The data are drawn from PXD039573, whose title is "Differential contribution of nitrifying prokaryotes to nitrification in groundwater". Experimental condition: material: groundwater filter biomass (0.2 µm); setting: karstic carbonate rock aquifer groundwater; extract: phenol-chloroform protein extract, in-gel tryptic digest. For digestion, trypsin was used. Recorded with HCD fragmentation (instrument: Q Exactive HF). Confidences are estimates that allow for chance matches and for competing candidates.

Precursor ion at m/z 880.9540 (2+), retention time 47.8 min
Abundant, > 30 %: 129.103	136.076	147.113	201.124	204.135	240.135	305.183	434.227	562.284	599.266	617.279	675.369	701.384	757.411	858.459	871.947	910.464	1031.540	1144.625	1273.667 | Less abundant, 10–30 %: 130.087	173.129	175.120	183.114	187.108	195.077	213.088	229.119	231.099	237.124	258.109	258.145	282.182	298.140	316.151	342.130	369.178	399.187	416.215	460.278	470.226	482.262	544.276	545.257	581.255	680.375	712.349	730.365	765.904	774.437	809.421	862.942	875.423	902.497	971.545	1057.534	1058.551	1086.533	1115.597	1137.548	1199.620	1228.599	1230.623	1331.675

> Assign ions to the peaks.
y1 +K 147.113, y2 +G 204.135, y3 +T 305.183, y4 +E 434.227, y5 +Q 562.284, y6 +I 675.369, y7 +V 774.437, y8 +Q 902.497, y9 +E 1031.540, y10 +I 1144.625, y11 +E 1273.667, y12++ +K 701.384, y13++ +E 765.904, b2 +ET 231.099, b5 +EKE 617.279, b6 +I 730.365, b9 +EQV 1086.533, b10 +I 1199.620, y1-H2O 129.103, y1-NH3 130.087, y2-NH3 187.108, y4-H2O 416.215, y5-H2O 544.276, y5-NH3 545.257, y7-NH3 757.411, b2-H2O 213.088, b3-H2O 342.130, b4-H2O 470.226, b5-H2O 599.266, b6-H2O 712.349, prec-H2O++ 871.947, int. EK-H2O 240.135, int. EQ 258.109, int. EK 258.145

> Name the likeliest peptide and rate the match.
* ETEKEIEQVIQETGK (99%)

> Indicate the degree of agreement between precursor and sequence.
Computed m/z 880.9493, giving +5.4 ppm error.

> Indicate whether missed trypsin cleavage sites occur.
Missed after K4; count 1.

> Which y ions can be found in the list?
y1, y2, y3, y4, y5, y6, y7, y8, y9, y10, y11, y12 and y13.